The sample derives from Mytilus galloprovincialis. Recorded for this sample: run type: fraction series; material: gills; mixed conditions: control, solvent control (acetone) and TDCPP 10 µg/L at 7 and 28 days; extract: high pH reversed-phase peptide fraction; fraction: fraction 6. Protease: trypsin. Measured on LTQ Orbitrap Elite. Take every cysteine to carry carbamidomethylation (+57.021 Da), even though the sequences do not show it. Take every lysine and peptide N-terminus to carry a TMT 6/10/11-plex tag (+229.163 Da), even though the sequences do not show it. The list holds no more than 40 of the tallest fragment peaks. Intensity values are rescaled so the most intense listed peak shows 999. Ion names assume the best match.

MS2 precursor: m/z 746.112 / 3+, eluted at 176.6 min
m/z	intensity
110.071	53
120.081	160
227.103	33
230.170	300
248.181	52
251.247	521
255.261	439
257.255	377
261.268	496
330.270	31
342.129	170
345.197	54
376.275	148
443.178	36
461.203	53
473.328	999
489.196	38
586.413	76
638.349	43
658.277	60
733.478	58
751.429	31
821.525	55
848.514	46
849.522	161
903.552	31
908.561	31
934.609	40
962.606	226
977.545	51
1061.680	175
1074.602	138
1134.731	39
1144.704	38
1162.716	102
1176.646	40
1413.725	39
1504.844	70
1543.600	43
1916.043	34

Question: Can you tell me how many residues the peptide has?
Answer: 13 residues in total.

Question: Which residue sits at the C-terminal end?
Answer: Lysine, i.e. K.

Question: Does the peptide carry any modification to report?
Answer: No.

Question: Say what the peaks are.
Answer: [(376.275, "y1 +K"), (473.328, "y2 +P"), (586.413, "y3 +L"), (733.478, "y4 +F"), (848.514, "y5 +D"), (977.545, "y6 +E"), (1074.602, "y7 +P"), (345.197, "b1 +D"), (849.522, "b3 +KF"), (962.606, "b4 +L"), (1061.680, "b5 +V"), (1162.716, "b6 +T"), (1144.704, "b6-H2O"), (821.525, "a3"), (934.609, "a4"), (1134.731, "a6"), (227.103, "int(PE)"), (342.129, "int(PED)"), (443.178, "int(TPED)"), (489.196, "int(PEDF)"), (120.081, "imm(F)"), (230.170, "tag ion")]

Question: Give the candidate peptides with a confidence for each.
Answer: DKFLVTPEDFLPK (99%)